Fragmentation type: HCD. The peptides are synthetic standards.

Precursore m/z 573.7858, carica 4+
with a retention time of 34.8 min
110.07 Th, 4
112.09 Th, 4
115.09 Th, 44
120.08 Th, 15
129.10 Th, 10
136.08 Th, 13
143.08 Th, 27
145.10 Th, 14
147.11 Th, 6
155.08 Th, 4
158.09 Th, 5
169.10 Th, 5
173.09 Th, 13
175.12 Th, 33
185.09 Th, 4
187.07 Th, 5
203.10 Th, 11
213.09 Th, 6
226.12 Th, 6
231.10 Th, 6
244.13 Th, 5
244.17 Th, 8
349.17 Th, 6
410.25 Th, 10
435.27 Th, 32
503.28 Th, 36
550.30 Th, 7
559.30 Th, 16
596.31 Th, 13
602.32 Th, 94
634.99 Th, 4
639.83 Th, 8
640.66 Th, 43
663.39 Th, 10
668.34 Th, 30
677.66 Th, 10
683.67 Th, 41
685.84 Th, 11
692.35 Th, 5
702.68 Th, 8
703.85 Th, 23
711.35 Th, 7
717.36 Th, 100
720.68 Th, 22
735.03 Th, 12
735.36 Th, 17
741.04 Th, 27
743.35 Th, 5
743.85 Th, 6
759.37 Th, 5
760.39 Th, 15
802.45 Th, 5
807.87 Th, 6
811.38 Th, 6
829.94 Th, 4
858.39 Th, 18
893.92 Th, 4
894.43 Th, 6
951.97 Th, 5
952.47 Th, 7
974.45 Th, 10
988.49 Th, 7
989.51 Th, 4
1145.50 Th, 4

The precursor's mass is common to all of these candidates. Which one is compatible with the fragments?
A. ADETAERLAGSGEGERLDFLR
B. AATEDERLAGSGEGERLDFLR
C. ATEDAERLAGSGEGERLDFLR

B, that is, AATEDERLAGSGEGERLDFLR. Ion matches (b and y): 16 for A, 19 for B and 15 for C.

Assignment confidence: firm, 99%
Peaks accounted for: 112.09 = imm(R-17) | 115.09 = a2 | 120.08 = imm(F) | 143.08 = b2 | 145.10 = internal-AT-28 | 155.08 = internal-AT-18 | 158.09 = y1-17 | 173.09 = internal-AT | 175.12 = y1 | 187.07 = internal-GE | 203.10 = internal-TE-28 | 213.09 = internal-TE-18 | 226.12 = b3-18 | 231.10 = internal-TE | 244.13 = b3 | 410.25 = y6^2+ | 435.27 = y3 | 503.28 = y8^2+ | 550.30 = y4 | 559.30 = y15^3+ | 596.31 = y10^2+ | 602.32 = y16^3+ | 639.83 = y11^2+ | 640.66 = y17^3+ | 663.39 = y5 | 668.34 = y12^2+ | 683.67 = y18^3+ | 703.85 = y13^2+ | 717.36 = y19^3+ | 741.04 = y20^3+ | 760.39 = y14^2+ | 802.45 = y6-17 | 829.94 = y15-17^2+ | 951.97 = y17-17^2+ | 952.47 = y17-17^2+ isotope